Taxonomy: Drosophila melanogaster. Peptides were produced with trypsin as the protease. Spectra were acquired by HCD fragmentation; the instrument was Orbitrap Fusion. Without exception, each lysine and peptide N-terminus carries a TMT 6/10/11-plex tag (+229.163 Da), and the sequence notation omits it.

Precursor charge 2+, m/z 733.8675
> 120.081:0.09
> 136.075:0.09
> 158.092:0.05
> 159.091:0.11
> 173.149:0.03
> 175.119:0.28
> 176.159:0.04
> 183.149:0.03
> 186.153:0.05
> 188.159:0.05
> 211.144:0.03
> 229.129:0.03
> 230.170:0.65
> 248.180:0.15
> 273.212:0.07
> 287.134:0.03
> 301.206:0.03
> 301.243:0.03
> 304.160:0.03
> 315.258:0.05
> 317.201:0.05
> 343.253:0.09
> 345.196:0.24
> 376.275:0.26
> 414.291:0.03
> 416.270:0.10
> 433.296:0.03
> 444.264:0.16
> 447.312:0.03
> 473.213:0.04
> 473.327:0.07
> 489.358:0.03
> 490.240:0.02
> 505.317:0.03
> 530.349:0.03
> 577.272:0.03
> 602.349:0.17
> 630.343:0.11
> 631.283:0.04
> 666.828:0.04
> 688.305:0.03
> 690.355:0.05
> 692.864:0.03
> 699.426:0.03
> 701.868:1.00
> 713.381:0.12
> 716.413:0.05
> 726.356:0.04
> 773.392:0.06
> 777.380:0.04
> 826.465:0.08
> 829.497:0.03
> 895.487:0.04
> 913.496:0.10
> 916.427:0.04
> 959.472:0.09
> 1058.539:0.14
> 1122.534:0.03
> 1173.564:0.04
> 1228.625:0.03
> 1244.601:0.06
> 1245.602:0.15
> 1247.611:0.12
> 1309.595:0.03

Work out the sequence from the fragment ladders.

The precursor sits at m/z 733.8675 with charge 2+, so the neutral mass is 1465.720 Da.

Reading the y ions from the C-terminus, with water plus a proton (19.018) as the start:
y1 175.119: +156.101 = R
y2 304.160: +129.041 = E
y3 490.240: +186.080 = W
y4 577.272: +87.032 = S
y5 690.355: +113.083 = L/I
y? 1122.534: +432.179 = a gap of unknown composition
Last y -> MH+ (whole peptide): 344.19 = D with the terminal +229.16

b series, read from the N-terminus, starting from a proton (1.007):
b1 345.196: +344.189 = D with the terminal +229.16
b2 444.264: +99.068 = V
b3 630.343: +186.079 = W
b4 777.380: +147.037 = M(+15.99)

DVWM[+15.9949]LSWER, calculated mass 1465.723 Da, is the peptide that was matched. The steps do not tell L from I, so the letters chosen there are not shown by the ladders.

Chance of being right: 0.99
Peak annotations: 158.09 [y1-17] | 159.09 [imm. W] | 175.12 [y1] | 230.17 [intact tag] | 287.13 [y2-17] | 304.16 [y2] | 317.20 [a1] | 345.20 [b1] | 416.27 [a2] | 444.26 [b2] | 473.21 [y3-17] | 490.24 [y3] | 577.27 [y4] | 602.35 [a3] | 630.34 [b3] | 690.36 [y5] | 701.87 [precursor-64^2+] | 713.38 [b4-64] | 773.39 [y6-64] | 777.38 [b4] | 826.47 [b5-64] | 913.50 [b6-64] | 959.47 [y7-64] | 1058.54 [y8-64] | 1122.53 [y8] | 1228.63 [b8-64]